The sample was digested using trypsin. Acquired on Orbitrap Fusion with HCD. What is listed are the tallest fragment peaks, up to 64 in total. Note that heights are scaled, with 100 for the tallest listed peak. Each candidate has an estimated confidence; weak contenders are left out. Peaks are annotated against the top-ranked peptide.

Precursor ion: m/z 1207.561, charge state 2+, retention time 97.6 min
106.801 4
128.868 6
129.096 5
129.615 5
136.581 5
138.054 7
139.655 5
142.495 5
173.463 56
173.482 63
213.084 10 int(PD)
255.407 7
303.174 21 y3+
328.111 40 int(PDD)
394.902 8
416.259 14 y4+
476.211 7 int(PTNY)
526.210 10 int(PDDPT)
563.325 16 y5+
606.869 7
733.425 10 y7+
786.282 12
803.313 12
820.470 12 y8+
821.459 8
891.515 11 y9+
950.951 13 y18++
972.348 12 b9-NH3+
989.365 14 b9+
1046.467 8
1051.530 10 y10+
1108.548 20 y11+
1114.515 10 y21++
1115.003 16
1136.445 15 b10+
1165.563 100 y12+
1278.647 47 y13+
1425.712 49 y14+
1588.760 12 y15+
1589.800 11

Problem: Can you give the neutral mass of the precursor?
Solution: 2413.107 Da, from (m/z − 1.00728) × 2.

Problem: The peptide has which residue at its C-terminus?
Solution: R, that is, arginine.

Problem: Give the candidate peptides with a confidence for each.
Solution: DAPDDPTNYFIGGC(+57.02)ASGIFLGAR - 0.99

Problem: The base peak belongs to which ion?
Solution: Assignment for m/z 1165.563: y12+, i.e. the last 12 residues (GGCASGIFLGAR), charge 1+.